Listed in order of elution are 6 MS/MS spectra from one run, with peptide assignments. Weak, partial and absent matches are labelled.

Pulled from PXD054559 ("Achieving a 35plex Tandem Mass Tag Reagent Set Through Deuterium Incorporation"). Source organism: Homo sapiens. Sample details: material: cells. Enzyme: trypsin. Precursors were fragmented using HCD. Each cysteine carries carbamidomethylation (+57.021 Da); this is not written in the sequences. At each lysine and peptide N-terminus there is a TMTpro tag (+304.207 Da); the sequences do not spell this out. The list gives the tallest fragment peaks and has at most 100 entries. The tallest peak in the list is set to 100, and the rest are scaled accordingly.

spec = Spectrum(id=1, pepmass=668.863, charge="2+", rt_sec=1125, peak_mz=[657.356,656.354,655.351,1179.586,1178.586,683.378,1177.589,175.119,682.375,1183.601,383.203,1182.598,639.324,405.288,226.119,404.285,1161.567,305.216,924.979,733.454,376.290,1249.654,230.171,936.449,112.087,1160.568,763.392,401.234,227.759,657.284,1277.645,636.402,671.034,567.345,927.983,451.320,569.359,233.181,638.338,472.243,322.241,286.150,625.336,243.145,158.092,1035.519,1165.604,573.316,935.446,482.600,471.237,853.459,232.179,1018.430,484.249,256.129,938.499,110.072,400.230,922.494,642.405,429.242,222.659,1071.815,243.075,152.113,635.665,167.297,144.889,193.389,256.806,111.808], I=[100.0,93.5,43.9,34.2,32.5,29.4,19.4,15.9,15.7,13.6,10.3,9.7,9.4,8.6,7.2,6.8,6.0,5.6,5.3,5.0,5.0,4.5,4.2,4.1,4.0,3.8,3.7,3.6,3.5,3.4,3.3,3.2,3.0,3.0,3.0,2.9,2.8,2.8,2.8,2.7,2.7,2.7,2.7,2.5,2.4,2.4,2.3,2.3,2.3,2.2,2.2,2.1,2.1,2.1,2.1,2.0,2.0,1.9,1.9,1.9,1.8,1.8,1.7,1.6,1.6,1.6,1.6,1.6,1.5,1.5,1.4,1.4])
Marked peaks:
175.119	y1
400.230	y3
655.351	y6
404.285	b1
567.345	b2
682.375	b3
158.092	y1-17
286.150	y2-17
383.203	y3-17
376.290	a1
112.087	imm. R-17
305.216	intact tag
Proposed sequence: VYDPASPQR
How sure: 30%
Neutral mass: 1335.711 Da

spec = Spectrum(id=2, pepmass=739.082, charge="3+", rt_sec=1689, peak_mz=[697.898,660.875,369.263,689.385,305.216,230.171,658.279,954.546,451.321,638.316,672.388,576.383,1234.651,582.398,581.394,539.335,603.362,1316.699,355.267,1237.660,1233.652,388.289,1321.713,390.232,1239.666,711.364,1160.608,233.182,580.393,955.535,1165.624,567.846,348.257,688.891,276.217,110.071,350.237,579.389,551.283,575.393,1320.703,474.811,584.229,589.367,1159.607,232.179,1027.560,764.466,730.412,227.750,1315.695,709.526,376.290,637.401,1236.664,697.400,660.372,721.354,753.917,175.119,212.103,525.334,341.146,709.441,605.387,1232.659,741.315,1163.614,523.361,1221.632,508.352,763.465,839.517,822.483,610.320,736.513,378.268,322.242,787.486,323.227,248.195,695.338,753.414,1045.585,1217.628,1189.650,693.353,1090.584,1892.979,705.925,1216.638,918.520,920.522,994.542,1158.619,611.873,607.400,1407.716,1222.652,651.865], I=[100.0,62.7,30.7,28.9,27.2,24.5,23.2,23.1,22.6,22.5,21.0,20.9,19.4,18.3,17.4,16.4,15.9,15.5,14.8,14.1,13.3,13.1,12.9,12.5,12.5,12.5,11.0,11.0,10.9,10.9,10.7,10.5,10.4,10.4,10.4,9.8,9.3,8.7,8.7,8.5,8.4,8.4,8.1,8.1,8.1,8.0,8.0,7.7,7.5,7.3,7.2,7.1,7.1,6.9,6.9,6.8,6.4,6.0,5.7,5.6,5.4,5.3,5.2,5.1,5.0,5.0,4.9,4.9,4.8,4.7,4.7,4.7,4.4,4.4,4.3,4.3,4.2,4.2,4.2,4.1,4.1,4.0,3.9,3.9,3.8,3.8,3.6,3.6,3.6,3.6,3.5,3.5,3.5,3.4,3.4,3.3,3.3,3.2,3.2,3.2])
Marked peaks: -
Proposed sequence: no reliable match
Neutral mass: 2214.224 Da

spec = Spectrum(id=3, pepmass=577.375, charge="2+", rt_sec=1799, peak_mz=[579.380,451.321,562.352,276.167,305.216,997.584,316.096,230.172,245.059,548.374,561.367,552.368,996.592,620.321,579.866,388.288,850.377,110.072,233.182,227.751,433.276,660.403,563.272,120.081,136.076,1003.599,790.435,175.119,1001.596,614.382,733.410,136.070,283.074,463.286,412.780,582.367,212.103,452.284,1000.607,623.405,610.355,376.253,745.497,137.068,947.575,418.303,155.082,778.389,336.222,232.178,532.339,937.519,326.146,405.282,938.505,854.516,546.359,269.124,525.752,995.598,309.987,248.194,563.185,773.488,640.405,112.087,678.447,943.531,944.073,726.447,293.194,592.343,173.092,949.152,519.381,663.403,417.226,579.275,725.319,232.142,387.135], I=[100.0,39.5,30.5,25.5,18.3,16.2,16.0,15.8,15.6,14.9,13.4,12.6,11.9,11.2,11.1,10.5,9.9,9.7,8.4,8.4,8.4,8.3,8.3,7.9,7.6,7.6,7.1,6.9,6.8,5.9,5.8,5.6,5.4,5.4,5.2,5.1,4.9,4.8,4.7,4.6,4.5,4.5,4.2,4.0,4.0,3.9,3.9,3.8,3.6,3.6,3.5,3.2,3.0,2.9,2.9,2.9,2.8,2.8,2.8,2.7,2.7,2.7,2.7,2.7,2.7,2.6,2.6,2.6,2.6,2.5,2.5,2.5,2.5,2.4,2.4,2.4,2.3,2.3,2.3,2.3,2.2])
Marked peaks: -
Proposed sequence: no reliable match
Neutral mass: 1152.735 Da

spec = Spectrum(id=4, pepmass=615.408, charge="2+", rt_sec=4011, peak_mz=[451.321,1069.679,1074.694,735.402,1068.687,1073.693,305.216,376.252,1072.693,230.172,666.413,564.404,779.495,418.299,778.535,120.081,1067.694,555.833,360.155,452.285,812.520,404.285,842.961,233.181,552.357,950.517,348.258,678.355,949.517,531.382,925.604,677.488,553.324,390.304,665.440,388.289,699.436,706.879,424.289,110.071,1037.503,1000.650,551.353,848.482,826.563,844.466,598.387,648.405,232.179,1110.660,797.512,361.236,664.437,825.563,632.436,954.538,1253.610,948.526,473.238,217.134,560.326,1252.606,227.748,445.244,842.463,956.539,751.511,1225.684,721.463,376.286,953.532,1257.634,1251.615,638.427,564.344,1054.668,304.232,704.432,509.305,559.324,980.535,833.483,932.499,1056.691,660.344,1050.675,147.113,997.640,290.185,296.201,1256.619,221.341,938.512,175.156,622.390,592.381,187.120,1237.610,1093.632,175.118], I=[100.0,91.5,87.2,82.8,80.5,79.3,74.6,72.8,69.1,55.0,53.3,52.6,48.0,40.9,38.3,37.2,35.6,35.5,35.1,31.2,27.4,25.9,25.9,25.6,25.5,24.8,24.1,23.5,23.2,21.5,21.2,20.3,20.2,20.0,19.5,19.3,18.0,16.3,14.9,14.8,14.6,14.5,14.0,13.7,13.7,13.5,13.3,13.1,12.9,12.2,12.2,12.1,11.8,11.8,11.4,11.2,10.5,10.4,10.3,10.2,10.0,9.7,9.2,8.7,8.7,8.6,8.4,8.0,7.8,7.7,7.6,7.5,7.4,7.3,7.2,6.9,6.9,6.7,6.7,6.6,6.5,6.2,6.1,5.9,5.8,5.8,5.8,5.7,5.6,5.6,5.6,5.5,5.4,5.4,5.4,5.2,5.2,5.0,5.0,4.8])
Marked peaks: -
Proposed sequence: no peptide assigned
Neutral mass: 1228.801 Da

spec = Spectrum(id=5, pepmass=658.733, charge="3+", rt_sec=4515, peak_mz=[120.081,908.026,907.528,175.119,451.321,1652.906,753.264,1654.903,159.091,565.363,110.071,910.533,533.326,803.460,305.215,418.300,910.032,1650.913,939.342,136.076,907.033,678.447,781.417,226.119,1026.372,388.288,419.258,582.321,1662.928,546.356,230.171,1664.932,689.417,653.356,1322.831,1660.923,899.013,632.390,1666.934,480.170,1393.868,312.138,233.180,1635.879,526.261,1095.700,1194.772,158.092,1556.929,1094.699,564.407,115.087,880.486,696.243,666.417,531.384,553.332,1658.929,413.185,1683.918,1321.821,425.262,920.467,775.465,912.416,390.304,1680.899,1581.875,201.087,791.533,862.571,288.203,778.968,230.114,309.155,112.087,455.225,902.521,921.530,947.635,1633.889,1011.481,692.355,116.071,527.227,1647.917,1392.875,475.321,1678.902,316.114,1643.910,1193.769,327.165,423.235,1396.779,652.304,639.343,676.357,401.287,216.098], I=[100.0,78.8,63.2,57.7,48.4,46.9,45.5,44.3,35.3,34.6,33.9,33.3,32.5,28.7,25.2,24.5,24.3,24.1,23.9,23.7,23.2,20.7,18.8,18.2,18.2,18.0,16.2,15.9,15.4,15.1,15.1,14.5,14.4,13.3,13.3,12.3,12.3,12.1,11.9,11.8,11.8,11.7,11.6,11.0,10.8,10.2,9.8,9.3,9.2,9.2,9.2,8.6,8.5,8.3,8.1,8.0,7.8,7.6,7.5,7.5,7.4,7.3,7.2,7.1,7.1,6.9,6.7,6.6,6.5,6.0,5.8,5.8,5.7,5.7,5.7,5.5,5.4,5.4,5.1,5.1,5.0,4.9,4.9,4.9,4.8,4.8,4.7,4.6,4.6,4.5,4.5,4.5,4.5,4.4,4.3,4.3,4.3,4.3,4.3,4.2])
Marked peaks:
175.119	y1
288.203	y2
401.287	y3
947.635	y5
1094.699	y6
1193.769	y7
1321.821	y8
1392.875	y9
419.258	b1
582.321	b2
653.356	b3
781.417	b4
880.486	b5
158.092	y1-17
112.087	imm. R-17
120.081	imm. F
136.076	imm. Y
305.215	intact tag
1095.700	y6 isotope
Proposed sequence: NYAQVFNKLIR
How sure: 98%
Neutral mass: 1973.177 Da

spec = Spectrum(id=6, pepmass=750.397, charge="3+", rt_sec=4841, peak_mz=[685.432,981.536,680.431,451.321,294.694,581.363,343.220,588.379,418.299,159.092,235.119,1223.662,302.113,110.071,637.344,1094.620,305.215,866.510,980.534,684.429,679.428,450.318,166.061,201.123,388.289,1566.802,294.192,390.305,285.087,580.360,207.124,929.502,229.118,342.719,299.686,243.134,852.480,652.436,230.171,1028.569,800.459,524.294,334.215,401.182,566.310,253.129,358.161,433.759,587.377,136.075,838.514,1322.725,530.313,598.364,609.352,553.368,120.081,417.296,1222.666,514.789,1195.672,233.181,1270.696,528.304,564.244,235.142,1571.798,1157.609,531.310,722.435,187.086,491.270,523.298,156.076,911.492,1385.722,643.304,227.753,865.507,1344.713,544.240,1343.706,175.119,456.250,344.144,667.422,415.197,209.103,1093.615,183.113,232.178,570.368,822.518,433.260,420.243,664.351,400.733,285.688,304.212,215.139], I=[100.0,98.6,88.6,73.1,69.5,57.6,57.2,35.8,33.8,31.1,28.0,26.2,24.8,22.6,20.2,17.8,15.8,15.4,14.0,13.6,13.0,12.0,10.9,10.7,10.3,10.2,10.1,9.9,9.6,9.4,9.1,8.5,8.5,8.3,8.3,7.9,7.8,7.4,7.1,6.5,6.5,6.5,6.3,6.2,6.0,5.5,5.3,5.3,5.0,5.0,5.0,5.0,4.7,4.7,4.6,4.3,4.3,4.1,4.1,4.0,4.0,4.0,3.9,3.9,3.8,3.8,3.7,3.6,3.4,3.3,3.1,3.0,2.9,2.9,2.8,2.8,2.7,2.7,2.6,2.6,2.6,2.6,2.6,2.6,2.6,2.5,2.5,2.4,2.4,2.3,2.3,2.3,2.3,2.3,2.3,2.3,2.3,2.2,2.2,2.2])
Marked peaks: -
Proposed sequence: no peptide assigned
Neutral mass: 2248.169 Da